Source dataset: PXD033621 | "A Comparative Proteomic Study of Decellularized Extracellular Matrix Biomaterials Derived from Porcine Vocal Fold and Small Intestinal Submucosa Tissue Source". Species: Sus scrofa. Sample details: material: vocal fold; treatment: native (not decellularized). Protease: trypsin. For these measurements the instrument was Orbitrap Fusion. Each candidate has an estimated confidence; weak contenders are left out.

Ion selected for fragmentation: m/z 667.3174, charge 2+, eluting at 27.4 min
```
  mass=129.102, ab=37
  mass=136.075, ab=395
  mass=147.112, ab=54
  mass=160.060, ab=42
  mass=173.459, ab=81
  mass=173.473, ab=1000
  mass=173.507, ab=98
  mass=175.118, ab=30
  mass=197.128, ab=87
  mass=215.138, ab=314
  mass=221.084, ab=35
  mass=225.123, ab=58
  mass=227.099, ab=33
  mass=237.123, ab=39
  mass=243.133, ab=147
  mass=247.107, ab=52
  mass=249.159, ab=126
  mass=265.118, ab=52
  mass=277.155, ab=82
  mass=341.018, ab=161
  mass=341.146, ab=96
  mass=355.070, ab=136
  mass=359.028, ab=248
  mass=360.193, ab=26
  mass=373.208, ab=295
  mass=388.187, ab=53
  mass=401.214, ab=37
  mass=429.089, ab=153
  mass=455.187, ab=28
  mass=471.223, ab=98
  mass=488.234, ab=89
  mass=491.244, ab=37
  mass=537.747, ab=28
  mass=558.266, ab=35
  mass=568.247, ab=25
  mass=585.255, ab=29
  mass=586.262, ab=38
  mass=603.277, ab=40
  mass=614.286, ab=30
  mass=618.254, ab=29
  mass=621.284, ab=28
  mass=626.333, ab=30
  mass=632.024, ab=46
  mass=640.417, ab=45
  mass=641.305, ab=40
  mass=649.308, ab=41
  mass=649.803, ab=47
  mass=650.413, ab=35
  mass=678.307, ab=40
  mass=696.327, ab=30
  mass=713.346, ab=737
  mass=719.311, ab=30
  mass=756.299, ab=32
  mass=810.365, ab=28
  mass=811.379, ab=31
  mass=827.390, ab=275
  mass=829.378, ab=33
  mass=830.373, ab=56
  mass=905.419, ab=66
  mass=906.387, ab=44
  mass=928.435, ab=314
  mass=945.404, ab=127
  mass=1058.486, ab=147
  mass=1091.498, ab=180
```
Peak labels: 147.11 y1+ +K; 373.21 y3+ +PE; 488.23 y4+ +D; 713.35 y6+ +PQ; 827.39 y7+ +N; 928.44 y8+ +T; 1091.50 y9+ +Y; 243.13 b2+ +EL; 621.28 b5+ +YTN; 1058.49 b9+; 129.10 y1-H2O+; 696.33 y6-NH3+; 810.37 y7-NH3+; 537.75 y9-NH3++; 225.12 b2-H2O+; 388.19 b3-H2O+; 603.28 b5-H2O+; 829.38 b7-NH3+; 215.14 a2+; 237.12 int(YT-CO); 247.11 int(YT-H2O); 249.16 int(LY-CO); 265.12 int(YT); 277.16 int(LY); 341.15 int(PQD); 455.19 int(NPQD); 136.08 imm. Y
Proposed peptide: ELYTNPQDPEK, 99%
Mods: none; Molecular formula: C58H88N14O22; Theoretical neutral mass: 1332.6198 Da; Mass error: +0.4 ppm; Bond coverage: 8 of 10; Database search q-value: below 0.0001; Measured neutral mass: 1332.620 Da; Order taken from the database: E1-L2, P6-Q7